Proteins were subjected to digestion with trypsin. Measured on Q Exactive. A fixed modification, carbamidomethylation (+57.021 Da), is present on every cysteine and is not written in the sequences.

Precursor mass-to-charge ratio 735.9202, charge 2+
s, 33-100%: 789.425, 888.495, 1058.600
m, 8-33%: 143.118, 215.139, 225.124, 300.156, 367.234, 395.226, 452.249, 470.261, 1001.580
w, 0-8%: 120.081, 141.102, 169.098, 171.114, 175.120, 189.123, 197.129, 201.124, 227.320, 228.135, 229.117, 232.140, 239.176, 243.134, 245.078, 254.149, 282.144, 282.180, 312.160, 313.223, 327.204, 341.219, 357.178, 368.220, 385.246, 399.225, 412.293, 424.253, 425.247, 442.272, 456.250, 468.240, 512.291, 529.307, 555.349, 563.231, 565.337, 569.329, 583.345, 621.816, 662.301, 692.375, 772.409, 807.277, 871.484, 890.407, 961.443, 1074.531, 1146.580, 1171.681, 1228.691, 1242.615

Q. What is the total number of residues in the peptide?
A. It contains 14 residues.

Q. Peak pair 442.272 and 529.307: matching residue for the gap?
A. Gap of 87.035 observed, consistent with residue mass 87.032 for serine (S).

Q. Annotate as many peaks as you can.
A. 175.120 = y1; 232.140 = y2; 442.272 = y4; 529.307 = y5; 692.375 = y6; 789.425 = y7; 888.495 = y8; 1001.580 = y9; 1058.600 = y10; 1171.681 = y11; 1228.691 = y12; 243.134 = b2; 300.156 = b3; 470.261 = b5; 583.345 = b6; 425.247 = y4-NH3; 225.124 = b2-H2O; 282.144 = b3-H2O; 395.226 = b4-H2O; 452.249 = b5-H2O; 565.337 = b6-H2O; 215.139 = a2; 555.349 = a6; 143.118 = int. LG-CO; 171.114 = int. LG; 197.129 = int. VP; 228.135 = int. GIG; 341.219 = int. LGIG; 367.234 = int. GIVP

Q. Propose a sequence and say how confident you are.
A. ELGIGIVPYSPIGR, probability 99%

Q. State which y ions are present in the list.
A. y1, y2, y4, y5, y6, y7, y8, y9, y10, y11 and y12.

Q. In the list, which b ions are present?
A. b2, b3, b5 and b6.

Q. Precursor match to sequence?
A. The computed m/z is 735.9194; the error is therefore +1.1 ppm.